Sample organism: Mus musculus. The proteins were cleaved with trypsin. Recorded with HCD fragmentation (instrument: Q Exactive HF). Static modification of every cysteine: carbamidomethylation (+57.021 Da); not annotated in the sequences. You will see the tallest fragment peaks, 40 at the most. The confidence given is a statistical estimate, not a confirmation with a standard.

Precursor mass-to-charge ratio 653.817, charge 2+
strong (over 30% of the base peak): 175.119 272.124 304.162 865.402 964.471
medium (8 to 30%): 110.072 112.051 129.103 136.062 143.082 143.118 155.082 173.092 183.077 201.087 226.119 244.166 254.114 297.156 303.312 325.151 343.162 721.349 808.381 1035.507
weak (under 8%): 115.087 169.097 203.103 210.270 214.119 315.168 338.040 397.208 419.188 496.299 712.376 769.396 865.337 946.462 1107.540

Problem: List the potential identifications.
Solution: EAAAVGSSSKDER
Probability correct: 0.99

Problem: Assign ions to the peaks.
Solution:
- 175.12: y1
- 304.16: y2
- 419.19: y3
- 721.35: y6
- 808.38: y7
- 865.40: y8
- 964.47: y9
- 1035.51: y10
- 201.09: b2
- 272.12: b3
- 343.16: b4
- 946.46: y9-H2O
- 183.08: b2-H2O
- 254.11: b3-H2O
- 325.15: b4-H2O
- 173.09: a2
- 315.17: a4
- 115.09: internal-AA-CO
- 143.08: internal-AA
- 214.12: internal-AAA

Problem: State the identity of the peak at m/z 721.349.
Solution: The identity of the m/z 721.349 peak is y6: the last 6 residues (SSKDER), charge 1+.

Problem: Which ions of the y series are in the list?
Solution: y1, y2, y3, y6, y7, y8, y9 and y10.